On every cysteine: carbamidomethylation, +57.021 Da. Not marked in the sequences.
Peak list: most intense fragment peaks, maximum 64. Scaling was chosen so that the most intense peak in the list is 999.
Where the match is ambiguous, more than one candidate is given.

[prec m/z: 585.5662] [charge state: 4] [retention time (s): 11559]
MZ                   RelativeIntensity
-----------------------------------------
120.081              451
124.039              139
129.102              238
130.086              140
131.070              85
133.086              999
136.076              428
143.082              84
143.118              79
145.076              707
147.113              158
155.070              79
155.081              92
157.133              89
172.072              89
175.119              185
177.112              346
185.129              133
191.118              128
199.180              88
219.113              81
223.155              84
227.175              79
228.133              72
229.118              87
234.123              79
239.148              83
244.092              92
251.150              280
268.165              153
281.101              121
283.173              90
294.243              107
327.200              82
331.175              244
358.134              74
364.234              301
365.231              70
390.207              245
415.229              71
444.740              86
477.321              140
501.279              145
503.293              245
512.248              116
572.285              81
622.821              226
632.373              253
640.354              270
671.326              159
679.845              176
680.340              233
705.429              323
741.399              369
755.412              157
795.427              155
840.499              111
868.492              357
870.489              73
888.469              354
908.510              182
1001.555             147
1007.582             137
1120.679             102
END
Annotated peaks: 120.081 = Imm-F, 136.076 = Imm-Y, 172.072 = internal NG, 175.119 = y1+, 199.180 = internal LI-CO, 223.155 = a2+, 227.175 = internal LI, 228.133 = internal IN, 229.118 = internal LD, 244.092 = internal GGE, 251.150 = b2+, 358.134 = internal NGGE, 364.234 = b3+, 390.207 = y3+, 444.740 = y7++, 477.321 = b4+, 501.279 = y8++, 503.293 = y4+, 622.821 = y11++, 640.354 = y5+, 671.326 = y12-NH3++, 679.845 = y12++, 705.429 = b6+, 741.399 = y6+, 840.499 = a7+, 868.492 = b7+, 888.469 = y7+, 1001.555 = y8+
Peptide call: LHLILDYINGGELFTHLSQR
Match confidence: 99%
Competing matches: n/a
Modifications: none
Mass error: -3.3 ppm
Bonds covered: 14 of 19
Precursor neutral mass: 2338.236 Da
Order taken from the database: L1-H2, L5-D6, G10-E12, S18-Q19

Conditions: Sample origin: Homo sapiens. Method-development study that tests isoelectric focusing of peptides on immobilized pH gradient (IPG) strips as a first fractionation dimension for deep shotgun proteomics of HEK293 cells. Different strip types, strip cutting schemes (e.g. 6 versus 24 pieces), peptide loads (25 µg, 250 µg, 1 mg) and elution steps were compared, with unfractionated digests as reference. Proteolysis: trypsin. Fragmentation used: HCD.